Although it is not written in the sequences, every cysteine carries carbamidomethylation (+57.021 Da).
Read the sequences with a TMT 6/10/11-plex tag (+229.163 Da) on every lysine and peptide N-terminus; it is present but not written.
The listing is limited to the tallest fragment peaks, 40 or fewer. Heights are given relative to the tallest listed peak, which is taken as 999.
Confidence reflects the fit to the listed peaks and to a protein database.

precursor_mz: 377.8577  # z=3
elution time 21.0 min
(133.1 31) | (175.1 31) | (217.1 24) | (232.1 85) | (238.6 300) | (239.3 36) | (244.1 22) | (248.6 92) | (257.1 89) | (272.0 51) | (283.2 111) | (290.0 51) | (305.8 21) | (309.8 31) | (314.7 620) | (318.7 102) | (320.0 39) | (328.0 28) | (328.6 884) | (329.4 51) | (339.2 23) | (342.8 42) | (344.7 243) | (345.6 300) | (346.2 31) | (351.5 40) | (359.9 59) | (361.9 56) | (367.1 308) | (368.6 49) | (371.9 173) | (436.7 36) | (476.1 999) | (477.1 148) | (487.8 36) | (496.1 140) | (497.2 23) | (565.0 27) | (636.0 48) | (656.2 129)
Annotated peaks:
ion	m/z
y1	175.1
y2	232.1
y4	476.1
y4(2+)	238.6
y5(2+)	318.7
b1	367.1
b2	496.1
b2(2+)	248.6
b3	656.2
b3(2+)	328.6
a1	339.2
p-H2O(3+)	371.9
y4+i	477.1
b2+i	497.2
Possible identities:
  HECPFGR (95%)
Calculated monoisotopic mass: 1130.5494 Da | Matched intensity: 61% | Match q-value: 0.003

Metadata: This one is from Mus musculus. The enzyme used for digestion was trypsin. The spectra were recorded with CID fragmentation. Fragments were measured at unit resolution, so match them within 0.5 m/z.